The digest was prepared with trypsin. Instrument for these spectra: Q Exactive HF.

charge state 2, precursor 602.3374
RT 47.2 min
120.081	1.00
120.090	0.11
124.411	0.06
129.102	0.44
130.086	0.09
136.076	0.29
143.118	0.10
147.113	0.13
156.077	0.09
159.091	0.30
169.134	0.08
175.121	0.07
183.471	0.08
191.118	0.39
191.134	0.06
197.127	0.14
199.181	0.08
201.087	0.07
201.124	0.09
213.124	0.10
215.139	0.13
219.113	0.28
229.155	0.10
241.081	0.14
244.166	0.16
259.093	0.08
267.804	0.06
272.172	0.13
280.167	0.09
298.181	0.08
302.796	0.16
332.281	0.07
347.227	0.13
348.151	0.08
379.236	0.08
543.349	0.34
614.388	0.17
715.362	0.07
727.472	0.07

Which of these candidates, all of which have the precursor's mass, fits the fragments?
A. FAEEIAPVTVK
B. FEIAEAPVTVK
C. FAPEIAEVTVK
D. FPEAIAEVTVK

The answer is A, FAEEIAPVTVK.

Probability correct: 99%
Peak annotations: 120.081 -> immonium F, 129.102 -> y1-H2O, 130.086 -> y1-NH3, 147.113 -> y1, 169.134 -> int(PV-CO), 191.118 -> a2, 197.127 -> int(PV), 201.087 -> int(AE), 201.124 -> int(VT), 219.113 -> b2, 229.155 -> y2-NH3, 241.081 -> int(EE-H2O), 259.093 -> int(EE), 347.227 -> y3, 348.151 -> b3, 543.349 -> y5, 614.388 -> y6, 727.472 -> y7